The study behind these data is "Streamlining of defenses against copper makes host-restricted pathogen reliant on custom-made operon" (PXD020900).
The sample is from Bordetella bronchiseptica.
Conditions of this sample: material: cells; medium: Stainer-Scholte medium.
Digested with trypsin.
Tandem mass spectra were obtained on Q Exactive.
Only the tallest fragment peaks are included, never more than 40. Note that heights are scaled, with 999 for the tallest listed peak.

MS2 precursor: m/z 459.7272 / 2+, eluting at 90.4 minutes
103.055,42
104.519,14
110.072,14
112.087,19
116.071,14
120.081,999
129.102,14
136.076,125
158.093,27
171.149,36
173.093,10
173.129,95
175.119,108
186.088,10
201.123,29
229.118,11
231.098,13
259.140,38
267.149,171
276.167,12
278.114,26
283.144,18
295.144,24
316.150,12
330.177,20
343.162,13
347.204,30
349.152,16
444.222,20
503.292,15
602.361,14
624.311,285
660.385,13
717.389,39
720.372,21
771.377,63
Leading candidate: FFYNATR
P(correct): 99%
Not ruled out: none in contention
Modified residues: none
Chemical formula: C44H59N11O11
Theoretical neutral mass: 917.4396 Da
Precursor mass error: +0.3 ppm
Share of listed intensity explained: 82%
Bonds covered: 5 of 6
Protein: NMT1/THI5-like protein (L490_0930, A0ABR4RGM3)
Protein's organism: Bordetella bronchiseptica
Ion assignments:
Imm-R-NH3	112.09
Imm-F	120.08
Imm-Y	136.08
y1-NH3	158.09
internal-AT	173.09
y1	175.12
internal-NA	186.09
y2-NH3	259.14
a2	267.15
y2	276.17
internal-YN	278.11
b2	295.14
y3-NH3	330.18
y3	347.20
internal-YNA	349.15
y4-NH3	444.22
y5	624.31
y6	771.38
Further peaks fit a co-eluting peptide: SLDVQISR, 2+, precursor 459.26. Ions: b2 201.12, b3 316.15, y4 503.29, y5 602.36, y6 717.39